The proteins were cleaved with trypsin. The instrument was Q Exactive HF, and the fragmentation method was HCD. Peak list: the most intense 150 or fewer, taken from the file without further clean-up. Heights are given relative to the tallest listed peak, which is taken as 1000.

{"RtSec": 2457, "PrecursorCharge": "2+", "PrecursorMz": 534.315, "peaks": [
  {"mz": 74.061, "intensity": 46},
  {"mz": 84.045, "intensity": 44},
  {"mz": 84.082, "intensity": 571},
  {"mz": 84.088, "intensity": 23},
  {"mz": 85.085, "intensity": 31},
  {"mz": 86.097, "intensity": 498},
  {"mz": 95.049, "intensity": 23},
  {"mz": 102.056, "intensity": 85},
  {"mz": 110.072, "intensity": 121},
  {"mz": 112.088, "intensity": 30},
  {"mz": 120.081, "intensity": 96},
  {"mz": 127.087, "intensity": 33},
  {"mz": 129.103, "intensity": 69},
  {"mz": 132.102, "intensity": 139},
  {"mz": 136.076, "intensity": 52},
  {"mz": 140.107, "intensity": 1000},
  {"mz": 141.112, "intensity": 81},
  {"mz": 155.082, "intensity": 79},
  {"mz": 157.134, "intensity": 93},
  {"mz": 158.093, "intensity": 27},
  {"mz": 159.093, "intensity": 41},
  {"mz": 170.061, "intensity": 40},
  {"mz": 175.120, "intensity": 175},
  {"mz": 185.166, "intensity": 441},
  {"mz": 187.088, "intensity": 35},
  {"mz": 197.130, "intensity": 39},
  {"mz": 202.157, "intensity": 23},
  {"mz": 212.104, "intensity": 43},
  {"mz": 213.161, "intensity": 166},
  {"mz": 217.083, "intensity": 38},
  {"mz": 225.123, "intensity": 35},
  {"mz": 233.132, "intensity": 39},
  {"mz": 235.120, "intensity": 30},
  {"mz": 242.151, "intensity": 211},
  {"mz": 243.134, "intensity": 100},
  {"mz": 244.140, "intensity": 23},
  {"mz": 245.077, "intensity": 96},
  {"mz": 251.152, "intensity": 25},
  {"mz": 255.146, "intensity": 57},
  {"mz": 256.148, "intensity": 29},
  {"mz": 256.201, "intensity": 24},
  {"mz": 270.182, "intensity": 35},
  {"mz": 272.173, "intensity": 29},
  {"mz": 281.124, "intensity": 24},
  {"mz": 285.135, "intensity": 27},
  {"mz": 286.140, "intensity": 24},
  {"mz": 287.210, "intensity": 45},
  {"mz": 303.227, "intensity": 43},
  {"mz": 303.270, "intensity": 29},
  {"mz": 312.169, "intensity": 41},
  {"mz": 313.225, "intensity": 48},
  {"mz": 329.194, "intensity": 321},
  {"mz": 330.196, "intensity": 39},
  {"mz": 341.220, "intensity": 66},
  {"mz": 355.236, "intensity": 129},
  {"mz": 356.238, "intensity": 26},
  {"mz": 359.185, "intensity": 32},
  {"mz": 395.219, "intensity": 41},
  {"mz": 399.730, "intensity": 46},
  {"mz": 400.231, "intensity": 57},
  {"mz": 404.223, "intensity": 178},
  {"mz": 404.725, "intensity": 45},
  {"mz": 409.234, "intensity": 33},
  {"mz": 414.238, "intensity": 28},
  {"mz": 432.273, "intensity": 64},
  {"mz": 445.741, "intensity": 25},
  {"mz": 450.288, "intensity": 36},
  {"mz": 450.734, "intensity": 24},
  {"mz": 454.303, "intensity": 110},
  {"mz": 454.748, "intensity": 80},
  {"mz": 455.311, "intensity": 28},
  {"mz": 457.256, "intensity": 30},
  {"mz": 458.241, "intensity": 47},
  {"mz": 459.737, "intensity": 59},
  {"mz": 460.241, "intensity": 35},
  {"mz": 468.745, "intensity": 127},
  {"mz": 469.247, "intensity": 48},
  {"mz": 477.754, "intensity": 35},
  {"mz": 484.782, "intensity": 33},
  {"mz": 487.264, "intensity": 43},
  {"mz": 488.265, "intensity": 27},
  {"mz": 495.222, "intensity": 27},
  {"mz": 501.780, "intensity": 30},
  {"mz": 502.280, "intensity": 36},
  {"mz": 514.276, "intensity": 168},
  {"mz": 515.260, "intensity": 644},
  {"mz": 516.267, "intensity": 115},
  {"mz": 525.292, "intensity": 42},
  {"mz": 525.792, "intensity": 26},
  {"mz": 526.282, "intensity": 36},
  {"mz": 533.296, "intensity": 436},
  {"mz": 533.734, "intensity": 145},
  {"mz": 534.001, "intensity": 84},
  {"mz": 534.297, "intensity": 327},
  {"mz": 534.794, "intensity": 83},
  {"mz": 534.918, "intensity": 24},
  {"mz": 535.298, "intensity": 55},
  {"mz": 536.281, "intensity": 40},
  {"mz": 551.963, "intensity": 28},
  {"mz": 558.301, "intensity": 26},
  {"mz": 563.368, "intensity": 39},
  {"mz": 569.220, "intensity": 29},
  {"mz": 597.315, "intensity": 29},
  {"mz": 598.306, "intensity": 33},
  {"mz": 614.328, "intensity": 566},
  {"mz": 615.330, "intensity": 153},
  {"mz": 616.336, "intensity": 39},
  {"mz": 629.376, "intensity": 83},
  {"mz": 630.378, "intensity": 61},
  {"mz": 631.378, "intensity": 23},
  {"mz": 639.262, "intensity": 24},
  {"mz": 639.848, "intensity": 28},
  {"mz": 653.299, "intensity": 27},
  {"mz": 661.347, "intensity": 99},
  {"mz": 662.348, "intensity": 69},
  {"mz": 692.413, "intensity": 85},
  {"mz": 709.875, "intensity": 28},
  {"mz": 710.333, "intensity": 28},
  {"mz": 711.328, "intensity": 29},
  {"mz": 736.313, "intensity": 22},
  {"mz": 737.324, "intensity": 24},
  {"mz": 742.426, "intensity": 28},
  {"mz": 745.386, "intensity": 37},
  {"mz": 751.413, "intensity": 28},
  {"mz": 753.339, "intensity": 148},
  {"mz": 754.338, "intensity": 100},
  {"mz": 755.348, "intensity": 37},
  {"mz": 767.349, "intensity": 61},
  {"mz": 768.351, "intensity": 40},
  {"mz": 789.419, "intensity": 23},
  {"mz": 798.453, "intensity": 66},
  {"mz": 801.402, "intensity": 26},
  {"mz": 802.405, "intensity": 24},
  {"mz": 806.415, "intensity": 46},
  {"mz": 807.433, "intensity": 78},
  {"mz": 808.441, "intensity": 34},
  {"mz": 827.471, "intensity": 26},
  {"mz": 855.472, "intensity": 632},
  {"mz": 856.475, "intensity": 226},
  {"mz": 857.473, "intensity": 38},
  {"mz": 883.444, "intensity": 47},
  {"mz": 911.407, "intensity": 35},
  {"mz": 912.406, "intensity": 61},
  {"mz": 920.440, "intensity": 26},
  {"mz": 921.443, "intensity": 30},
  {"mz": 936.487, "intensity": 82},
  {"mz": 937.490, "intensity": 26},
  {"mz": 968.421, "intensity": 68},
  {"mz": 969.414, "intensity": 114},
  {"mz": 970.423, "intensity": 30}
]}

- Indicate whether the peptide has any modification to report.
  Yes, propionylation on K4.

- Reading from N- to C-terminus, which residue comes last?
  Arginine, i.e. R.

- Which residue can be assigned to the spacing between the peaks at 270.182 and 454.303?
  The difference is 184.121, which corresponds to lysine (K) with propionylation, residue mass 184.121.

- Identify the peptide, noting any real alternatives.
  {"VLGK[Propionyl]VGEPGR": "90%"}

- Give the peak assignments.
  imm(E-H2O) 84.045, imm(L/I) 86.097, imm(E) 102.056, imm(R-NH3) 112.088, y1-NH3 158.093, y1 175.120, a2 185.166, b2 213.161, b3 270.182, int(VGE) 286.140, y3-NH3 312.169, y3 329.194, y3 13C 330.196, int(GK[Propionyl]V) 341.220, int(LGK[Propionyl]) 355.236, int(LGK[Propionyl]) 13C 356.238, y7++ 399.730, b4 454.303, b4 13C 455.311, y4 458.241, y9++ 484.782, y5 515.260, y5 13C 516.267, y6 614.328, y6 13C 615.330, y6 13C2 616.336, y7 798.453, y8 855.472, y8 13C 856.475, y8 13C2 857.473

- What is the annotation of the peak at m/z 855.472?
  The peak at m/z 855.472 is y8: the last 8 residues (GKVGEPGR), charge 1+.

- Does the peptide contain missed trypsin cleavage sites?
  It has none.

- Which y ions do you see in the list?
  y1, y3, y4, y5, y6, y7, y8 and y9.